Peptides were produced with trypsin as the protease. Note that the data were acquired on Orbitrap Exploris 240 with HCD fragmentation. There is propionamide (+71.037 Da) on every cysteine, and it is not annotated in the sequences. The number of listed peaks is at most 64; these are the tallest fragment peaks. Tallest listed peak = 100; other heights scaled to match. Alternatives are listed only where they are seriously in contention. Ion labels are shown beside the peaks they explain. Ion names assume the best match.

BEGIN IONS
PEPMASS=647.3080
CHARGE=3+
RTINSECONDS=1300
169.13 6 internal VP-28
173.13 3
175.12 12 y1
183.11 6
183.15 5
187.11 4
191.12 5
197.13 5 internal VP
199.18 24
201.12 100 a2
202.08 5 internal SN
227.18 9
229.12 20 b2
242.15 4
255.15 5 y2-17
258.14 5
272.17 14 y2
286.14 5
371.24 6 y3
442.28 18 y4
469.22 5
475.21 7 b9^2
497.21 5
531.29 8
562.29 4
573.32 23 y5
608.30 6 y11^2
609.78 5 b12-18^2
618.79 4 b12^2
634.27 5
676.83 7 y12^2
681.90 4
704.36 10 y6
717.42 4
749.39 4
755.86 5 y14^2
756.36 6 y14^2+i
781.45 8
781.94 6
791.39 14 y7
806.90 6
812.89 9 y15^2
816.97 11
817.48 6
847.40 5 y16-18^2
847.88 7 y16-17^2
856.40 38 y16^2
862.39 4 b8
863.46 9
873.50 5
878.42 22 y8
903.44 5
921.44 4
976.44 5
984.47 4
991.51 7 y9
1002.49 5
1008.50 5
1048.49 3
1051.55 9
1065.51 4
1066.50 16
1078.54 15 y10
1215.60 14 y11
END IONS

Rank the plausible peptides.
DLSNSAHHSLSSMMAVPR (99%)

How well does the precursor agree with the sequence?
The theoretical value, m/z 647.3086, yields a relative error of -0.9 ppm.